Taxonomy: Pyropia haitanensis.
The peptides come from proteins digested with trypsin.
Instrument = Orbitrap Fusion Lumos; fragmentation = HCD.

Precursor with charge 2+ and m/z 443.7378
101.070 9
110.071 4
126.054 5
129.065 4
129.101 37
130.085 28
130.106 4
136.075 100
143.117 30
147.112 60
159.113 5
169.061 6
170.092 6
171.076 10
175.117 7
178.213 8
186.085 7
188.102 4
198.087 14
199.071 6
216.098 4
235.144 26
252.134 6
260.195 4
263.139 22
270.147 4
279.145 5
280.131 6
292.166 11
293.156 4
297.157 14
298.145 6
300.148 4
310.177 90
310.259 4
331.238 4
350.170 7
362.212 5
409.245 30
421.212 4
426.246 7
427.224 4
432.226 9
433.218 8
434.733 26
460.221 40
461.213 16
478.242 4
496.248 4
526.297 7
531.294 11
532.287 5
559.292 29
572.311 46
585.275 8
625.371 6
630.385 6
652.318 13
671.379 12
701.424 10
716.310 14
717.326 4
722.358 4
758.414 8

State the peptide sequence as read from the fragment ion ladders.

For the precursor at m/z 443.7378 in charge state 2+, the neutral mass is 885.461 Da.

y ladder, read from the C-terminal end, beginning with water plus a proton (19.018):
y1 147.112: +128.094 = K
y2 310.177: +163.065 = Y
y3 409.245: +99.068 = V
y4 572.311: +163.066 = Y
y5 671.379: +99.068 = V
y6 758.414: +87.035 = S
From the last y ion to the intact peptide (MH+): 128.05 = Q

With a calculated mass of 885.460 Da, QSVYVYK is the matched peptide.

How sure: very high, 99%
Fragment matches:
- 101.070: a1
- 129.101: y1-18
- 130.085: y1-17
- 130.106: y1-18 M+1
- 136.075: imm(Y)
- 147.112: y1
- 188.102: a2
- 198.087: b2-18
- 199.071: b2-17
- 216.098: b2
- 235.144: int. VY-28
- 263.139: int. VY
- 292.166: y2-18
- 297.157: b3-18
- 310.177: y2
- 350.170: int. SVY
- 409.245: y3
- 434.733: prec-18^2
- 460.221: b4-18
- 559.292: b5-18
- 572.311: y4
- 671.379: y5
- 722.358: b6-18
- 758.414: y6